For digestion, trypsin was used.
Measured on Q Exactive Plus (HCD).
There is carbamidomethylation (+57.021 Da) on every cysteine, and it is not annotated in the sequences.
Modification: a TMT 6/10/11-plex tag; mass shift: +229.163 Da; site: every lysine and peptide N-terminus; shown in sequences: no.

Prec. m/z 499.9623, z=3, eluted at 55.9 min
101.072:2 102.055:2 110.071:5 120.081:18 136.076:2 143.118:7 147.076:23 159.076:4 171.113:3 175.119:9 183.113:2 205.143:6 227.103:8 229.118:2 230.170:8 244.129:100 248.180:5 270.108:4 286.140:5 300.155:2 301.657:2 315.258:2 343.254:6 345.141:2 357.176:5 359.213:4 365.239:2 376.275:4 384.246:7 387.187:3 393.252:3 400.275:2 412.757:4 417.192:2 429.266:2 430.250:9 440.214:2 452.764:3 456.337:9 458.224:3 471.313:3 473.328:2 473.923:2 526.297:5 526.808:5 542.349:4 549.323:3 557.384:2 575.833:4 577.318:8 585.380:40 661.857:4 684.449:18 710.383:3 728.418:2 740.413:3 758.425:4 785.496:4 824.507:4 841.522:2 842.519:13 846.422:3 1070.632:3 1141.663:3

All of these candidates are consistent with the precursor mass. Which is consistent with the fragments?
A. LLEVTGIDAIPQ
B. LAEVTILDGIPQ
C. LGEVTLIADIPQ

Choice A (LLEVTGIDAIPQ). Count the b and y ions that match: 10 for A, 4 for B and 6 for C.

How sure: 0.99
Fragment assignments: Q immonium at 101.072 | E immonium at 102.055 | int(GI-CO) at 143.118 | y1 at 147.076 | int(TG) at 159.076 | int(GI) at 171.113 | y2-NH3 at 227.103 | int(EV) at 229.118 | cleaved tag at 230.170 | y2 at 244.129 | int(GID) at 286.140 | int(IDA) at 300.155 | a1 at 315.258 | b1 at 343.254 | int(GIDA) at 357.176 | int(EVTG) at 387.187 | b2 at 456.337 | a3 at 557.384 | b3 at 585.380 | b4 at 684.449 | b5 at 785.496 | b6-H2O at 824.507 | b6 at 842.519 | b8 at 1070.632 | b9 at 1141.663